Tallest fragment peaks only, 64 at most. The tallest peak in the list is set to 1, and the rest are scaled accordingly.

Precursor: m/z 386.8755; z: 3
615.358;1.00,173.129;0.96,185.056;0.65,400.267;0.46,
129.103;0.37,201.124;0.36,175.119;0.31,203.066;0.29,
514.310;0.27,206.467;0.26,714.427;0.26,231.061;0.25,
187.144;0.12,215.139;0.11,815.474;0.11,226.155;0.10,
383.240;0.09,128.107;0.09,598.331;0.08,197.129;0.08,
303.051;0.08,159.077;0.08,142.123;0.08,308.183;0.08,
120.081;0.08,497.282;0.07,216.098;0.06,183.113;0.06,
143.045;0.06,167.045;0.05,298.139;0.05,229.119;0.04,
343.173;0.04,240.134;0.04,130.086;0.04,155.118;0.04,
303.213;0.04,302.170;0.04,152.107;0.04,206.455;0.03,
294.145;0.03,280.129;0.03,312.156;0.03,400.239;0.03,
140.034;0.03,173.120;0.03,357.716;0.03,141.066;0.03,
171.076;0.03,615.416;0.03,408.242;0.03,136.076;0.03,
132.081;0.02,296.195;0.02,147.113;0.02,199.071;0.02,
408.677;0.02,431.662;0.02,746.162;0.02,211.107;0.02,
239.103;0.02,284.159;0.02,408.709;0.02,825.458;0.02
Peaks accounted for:
ion	m/z
internal-TV-CO	173.129
y1	175.119
internal-TV-H2O	183.113
internal-LT-CO	187.144
internal-LT-H2O	197.129
internal-TV	201.124
a2	203.066
internal-LT	215.139
internal-TN	216.098
internal-PK	226.155
internal-DL	229.119
b2	231.061
internal-TVT-H2O	284.159
internal-TVT	302.170
y2	303.213
y5²⁺	308.183
y6²⁺	357.716
y3-NH3	383.240
y3	400.267
y7²⁺	408.242
y4-NH3	497.282
y4	514.310
y5-NH3	598.331
y5	615.358
y6	714.427
y7	815.474
Best hit: DDLTVTNPKR - confident
Elemental formula: C48H83N15O18
Error: +0.5 ppm
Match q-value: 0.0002
Specificity: one end was not made by the enzyme
Order not shown by the fragments: none

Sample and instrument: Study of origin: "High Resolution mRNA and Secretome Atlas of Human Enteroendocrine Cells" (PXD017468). In terms of species, the sample is from Homo sapiens. Sample conditions: material: organoid conditioned medium; treatment: forskolin; dose: 10 µM; time: 24 h secretion after 5 days differentiation; extract: 10 kDa filtrate, endogenous peptides. Digestion of the proteins employed trypsin. The instrument was Q Exactive HF, and the fragmentation method was HCD.